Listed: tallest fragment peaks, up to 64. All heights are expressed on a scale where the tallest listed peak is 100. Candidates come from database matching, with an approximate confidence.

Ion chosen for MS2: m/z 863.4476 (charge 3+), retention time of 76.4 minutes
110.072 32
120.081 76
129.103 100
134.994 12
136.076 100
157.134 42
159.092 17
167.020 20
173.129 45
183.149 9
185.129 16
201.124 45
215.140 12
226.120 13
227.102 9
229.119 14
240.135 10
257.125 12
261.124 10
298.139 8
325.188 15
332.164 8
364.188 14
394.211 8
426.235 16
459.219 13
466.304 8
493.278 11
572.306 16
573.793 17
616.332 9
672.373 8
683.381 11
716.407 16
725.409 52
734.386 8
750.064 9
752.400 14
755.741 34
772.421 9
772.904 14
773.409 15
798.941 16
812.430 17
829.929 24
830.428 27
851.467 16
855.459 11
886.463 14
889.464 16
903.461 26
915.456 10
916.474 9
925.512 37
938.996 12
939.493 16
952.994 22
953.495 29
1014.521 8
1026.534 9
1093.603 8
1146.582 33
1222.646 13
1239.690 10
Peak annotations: 257.125 is y2 | 459.219 is y4 | 572.306 is y5 | 772.421 is y7 | 886.463 is y8 | 1146.582 is y10 | 573.793 is y10 2+ | 772.904 is y14 2+ | 916.474 is y17 2+ | 201.124 is b2 | 364.188 is b3 | 1026.534 is b10-H2O | 173.129 is a2 | 325.188 is int PQV | 394.211 is int PAPQ | 493.278 is int PAPQV | 110.072 is H immonium | 136.076 is Y immonium | 773.409 is y14 2+ M+1
Rank 1: SIYPAPQVSTAVVEPYNSILTTHT
Confidence in the match: 90%
Modified residues: none; Elemental formula: C117H182N28O38; Precursor mass error: +1.5 ppm; Neutral mass: 2587.321 Da

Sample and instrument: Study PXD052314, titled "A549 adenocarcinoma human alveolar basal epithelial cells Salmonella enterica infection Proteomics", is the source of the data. Species in the dataset: Escherichia coli and Homo sapiens. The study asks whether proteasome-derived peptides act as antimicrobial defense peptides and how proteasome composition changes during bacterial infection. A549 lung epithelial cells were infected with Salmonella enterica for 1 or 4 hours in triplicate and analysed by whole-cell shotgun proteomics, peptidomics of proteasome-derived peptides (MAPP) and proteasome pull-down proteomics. No protease was used to prepare these peptides. Instrument and fragmentation method: Orbitrap Exploris 480, HCD.